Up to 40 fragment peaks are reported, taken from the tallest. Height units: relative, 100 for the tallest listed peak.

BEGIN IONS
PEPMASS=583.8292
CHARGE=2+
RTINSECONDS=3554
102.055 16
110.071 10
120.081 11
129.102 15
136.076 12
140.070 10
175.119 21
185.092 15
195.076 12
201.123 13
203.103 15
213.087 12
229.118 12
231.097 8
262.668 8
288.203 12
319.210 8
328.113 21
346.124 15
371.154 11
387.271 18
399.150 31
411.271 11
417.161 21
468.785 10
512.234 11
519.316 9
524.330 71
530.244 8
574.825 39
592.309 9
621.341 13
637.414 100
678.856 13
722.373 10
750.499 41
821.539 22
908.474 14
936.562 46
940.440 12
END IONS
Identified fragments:
175.12	y1+ +R
288.20	y2+ +L
387.27	y3+ +V
524.33	y4+ +H
637.41	y5+ +I
319.21	y5++
750.50	y6+ +I
821.54	y7+ +A
411.27	y7++
936.56	y8+ +D
468.79	y8++
231.10	b2+ +ET
346.12	b3+ +D
417.16	b4+ +A
530.24	b5+ +I
213.09	b2-H2O+
328.11	b3-H2O+
399.15	b4-H2O+
512.23	b5-H2O+
102.06	a1+
203.10	a2+
574.83	prec-H2O++
110.07	imm. H
Peptide candidates:
- ETDAIIHVLR [fairly high, 90%]
- ETDAILHVLR [very low, 10%]
Modifications: none | Elemental formula: C51H87N15O16 | Calculated mass: 1165.6455 Da | Measured neutral mass: 1165.644 Da

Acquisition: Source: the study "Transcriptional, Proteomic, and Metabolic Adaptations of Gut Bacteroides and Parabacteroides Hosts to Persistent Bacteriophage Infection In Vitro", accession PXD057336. The proteins had been digested by trypsin. The instrument was Orbitrap Exploris 480, and the fragmentation method was HCD.